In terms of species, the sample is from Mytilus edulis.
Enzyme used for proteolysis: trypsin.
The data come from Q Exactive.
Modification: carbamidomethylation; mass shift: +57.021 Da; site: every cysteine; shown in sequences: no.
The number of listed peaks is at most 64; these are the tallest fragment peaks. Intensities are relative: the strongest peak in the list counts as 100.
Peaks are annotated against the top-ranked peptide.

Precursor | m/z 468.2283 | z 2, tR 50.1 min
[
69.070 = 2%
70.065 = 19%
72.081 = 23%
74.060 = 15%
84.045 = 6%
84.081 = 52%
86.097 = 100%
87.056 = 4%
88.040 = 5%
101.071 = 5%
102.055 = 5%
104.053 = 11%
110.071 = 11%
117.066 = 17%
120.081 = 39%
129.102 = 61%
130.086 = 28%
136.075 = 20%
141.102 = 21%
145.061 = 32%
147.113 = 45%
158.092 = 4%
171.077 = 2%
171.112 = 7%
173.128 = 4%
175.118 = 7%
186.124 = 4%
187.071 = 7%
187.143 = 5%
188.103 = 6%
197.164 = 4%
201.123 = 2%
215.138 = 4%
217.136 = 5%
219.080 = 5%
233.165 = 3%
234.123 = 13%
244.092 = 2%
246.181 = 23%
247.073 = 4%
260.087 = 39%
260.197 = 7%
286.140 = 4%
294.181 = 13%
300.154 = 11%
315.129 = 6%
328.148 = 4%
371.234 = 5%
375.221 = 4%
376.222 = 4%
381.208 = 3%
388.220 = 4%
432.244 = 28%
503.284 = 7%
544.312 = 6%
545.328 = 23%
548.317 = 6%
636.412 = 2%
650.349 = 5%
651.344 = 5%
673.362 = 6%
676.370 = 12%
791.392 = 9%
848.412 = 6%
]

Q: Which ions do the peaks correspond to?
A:
imm(L/I) 86.097
y1-H2O 129.102
imm(K-NH3) 84.081
y1 147.113
b3 260.087
b2 145.061
y4 432.244
y1-NH3 130.086
y2 246.181
y5 545.328
imm(V) 72.081
a2 117.066
y6 676.370
imm(M) 104.053
internal LGE 300.154
y7 791.392
internal GE 187.071
internal LG 171.112
imm(E-H2O) 84.045
y8 848.412
imm(D) 88.040
imm(E) 102.055
internal DM-CO 219.080
internal DM 247.073
internal GEV 286.140
y3 375.221

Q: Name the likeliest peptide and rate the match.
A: SGDMLGEVK 0.99

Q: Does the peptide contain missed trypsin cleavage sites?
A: No, none.

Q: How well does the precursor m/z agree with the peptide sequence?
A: The mass error is -1.0 ppm, as the calculated m/z is 468.2288.